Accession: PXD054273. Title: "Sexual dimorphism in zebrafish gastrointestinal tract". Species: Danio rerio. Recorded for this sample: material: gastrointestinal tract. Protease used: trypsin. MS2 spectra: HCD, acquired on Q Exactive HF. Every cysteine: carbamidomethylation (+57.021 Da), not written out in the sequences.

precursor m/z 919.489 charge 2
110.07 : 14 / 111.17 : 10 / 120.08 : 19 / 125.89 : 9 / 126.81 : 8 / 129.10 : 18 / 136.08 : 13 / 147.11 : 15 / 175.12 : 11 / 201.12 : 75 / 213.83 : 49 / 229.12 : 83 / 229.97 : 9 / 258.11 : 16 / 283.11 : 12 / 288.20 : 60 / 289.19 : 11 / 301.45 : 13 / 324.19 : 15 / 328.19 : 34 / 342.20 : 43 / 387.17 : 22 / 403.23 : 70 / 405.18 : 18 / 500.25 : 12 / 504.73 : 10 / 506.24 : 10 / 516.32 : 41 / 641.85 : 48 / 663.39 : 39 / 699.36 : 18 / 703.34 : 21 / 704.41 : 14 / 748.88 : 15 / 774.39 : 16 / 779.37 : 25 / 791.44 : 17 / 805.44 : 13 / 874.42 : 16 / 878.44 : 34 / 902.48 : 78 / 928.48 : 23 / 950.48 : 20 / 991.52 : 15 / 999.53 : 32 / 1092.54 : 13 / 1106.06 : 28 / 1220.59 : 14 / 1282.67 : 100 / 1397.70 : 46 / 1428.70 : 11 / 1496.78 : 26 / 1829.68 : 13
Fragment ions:
  175.12 y1 +R
  288.20 y2 +L
  403.23 y3 +N[+0.9840]
  928.48 y8
  999.53 y9 +A
  1282.67 y12 +PSV
  641.85 y12++
  1397.70 y13 +D
  699.36 y13++
  1496.78 y14 +V
  748.88 y14++
  805.44 y15++ +I
  229.12 b2 +EV
  342.20 b3 +I
  324.19 b3-H2O
  201.12 a2
  328.19 internal IVD
  110.07 H immonium
First choice: EVIVDPSVASHTLSN[+0.9840]LR
P(correct): 98%
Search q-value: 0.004
Protein: Tenascin isoform X1 (tnca, A0AB32TRK9)
Position in protein: 2065-2081
Species: Danio rerio
Measured neutral mass: 1836.963 Da